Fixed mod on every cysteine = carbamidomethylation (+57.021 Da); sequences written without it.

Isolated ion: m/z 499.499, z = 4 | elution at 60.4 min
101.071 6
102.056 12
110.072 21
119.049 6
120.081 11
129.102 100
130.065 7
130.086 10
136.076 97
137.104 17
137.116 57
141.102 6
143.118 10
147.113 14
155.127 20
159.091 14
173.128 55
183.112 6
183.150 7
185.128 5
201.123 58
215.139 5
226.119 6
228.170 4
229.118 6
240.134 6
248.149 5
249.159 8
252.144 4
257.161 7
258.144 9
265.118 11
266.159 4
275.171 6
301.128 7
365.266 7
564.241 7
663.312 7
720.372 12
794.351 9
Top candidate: SLVKWESENKMVCEQK
Certainty: 0.90
Calculated monoisotopic mass: 1993.9601 Da; Intensity explained: 48%; Bond coverage: 6 of 15; Precursor neutral mass: 1993.967 Da; Order not shown by the fragments: S1-L2, V3-K10, C13-E14
Annotation: 101.071 = immonium Q; 102.056 = immonium E; 129.102 = y1-H2O+; 130.086 = y1-NH3+; 147.113 = y1+; 159.091 = immonium W; 173.128 = a2+; 183.112 = b2-H2O+; 201.123 = b2+; 257.161 = y2-H2O+; 258.144 = y2-NH3+; 275.171 = y2+; 564.241 = y4+; 663.312 = y5+; 794.351 = y6+

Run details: Species of origin: Homo sapiens. The sample: material: breast tumour tissue (FFPE) spiked with super-SILAC mix. Peptides were produced with trypsin as the protease. The method of fragmentation was HCD.